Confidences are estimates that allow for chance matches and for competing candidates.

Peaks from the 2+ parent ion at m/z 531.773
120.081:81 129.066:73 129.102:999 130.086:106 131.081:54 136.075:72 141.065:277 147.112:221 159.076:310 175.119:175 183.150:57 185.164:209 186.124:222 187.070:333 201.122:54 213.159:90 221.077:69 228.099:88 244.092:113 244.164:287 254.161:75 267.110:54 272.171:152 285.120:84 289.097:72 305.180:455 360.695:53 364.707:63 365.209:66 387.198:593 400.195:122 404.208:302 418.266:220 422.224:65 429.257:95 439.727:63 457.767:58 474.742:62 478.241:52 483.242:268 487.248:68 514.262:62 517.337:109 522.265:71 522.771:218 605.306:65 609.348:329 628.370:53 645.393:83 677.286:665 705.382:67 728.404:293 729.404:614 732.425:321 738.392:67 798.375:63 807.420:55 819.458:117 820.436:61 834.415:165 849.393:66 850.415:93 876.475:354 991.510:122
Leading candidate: ADGSSQVIGTK
Conf.: 99%
Elemental formula: C43H75N13O18; Bond coverage: 9 of 10
Identified fragments: y1-H2O = 129.102 | y3 = 305.180 | y9 = 876.475 | b2 = 187.070 | y7 = 732.425 | a2 = 159.076 | y1 = 147.112 | y4 = 418.266 | p-H2O^2 = 522.771 | y10 = 991.510 | y8 = 819.458 | b3 = 244.092 | y5 = 517.337 | y1-NH3 = 130.086 | y6 = 645.393 | y10-H2O^2 = 487.248 | b9-NH3 = 798.375 | y6-NH3 = 628.370

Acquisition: Derived from Cricetulus griseus. The proteins had been digested by trypsin. Peptides were fragmented with HCD and the spectra were recorded on Orbitrap Eclipse.